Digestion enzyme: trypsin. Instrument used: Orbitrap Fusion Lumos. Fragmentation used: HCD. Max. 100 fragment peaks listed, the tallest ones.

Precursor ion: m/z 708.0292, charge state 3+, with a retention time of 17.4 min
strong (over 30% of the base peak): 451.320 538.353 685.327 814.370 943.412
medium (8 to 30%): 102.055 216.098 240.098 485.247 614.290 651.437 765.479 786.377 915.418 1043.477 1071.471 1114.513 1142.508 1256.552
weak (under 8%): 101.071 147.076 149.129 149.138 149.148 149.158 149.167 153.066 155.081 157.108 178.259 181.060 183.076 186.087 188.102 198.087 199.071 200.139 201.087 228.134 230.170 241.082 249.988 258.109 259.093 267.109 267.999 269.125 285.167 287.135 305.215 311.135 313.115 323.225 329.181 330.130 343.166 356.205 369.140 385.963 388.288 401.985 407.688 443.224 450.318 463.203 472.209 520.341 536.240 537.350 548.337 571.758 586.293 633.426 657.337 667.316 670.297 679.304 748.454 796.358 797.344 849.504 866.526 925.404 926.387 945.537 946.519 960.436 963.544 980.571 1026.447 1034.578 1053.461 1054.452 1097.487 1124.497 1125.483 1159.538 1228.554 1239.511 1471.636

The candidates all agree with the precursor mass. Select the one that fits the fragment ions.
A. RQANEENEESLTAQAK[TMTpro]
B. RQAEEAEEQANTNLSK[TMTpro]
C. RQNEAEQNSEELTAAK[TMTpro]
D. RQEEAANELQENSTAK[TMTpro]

It is B, RQAEEAEEQANTNLSK[TMTpro].

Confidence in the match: 99%
Peak labels: y1+ (451.320) | y2+ (538.353) | y3+ (651.437) | y4+ (765.479) | y5+ (866.526) | y6+ (980.571) | b2+ (285.167) | b3+ (356.205) | b4+ (485.247) | b5+ (614.290) | b6+ (685.327) | b6++ (343.166) | b7+ (814.370) | b7++ (407.688) | b8+ (943.412) | b8++ (472.209) | b9+ (1071.471) | b9++ (536.240) | b10+ (1142.508) | b10++ (571.758) | b11+ (1256.552) | b12++ (679.304) | b13+ (1471.636) | y2-H2O+ (520.341) | y3-H2O+ (633.426) | y4-NH3+ (748.454) | y5-NH3+ (849.504) | y6-NH3+ (963.544) | y7-NH3+ (1034.578) | b6-H2O+ (667.316) | b7-H2O+ (796.358) | b7-NH3+ (797.344) | b8-H2O+ (925.404) | b8-NH3+ (926.387) | b8-H2O++ (463.203) | b9-H2O+ (1053.461) | b9-NH3+ (1054.452) | b10-H2O+ (1124.497) | b10-NH3+ (1125.483) | b12-H2O++ (670.297) | a5+ (586.293) | a7+ (786.377) | a8+ (915.418) | a9+ (1043.477) | a10+ (1114.513) | a11+ (1228.554) | internal AE-H2O (183.076) | internal AN (186.087) | internal NT-CO (188.102) | internal NT-H2O (198.087) | internal NL-CO (200.139) | internal AE (201.087) | internal NT (216.098) | internal NL (228.134) | internal EQ-H2O (240.098) | internal EE-H2O (241.082) | internal EQ (258.109) | internal EE (259.093) | internal ANT-H2O (269.125) | internal ANT (287.135) | internal TNL (329.181) | internal AEE (330.130) | internal NTNL (443.224) | imm(Q) (101.071) | imm(E) (102.055) | tag ion (305.215)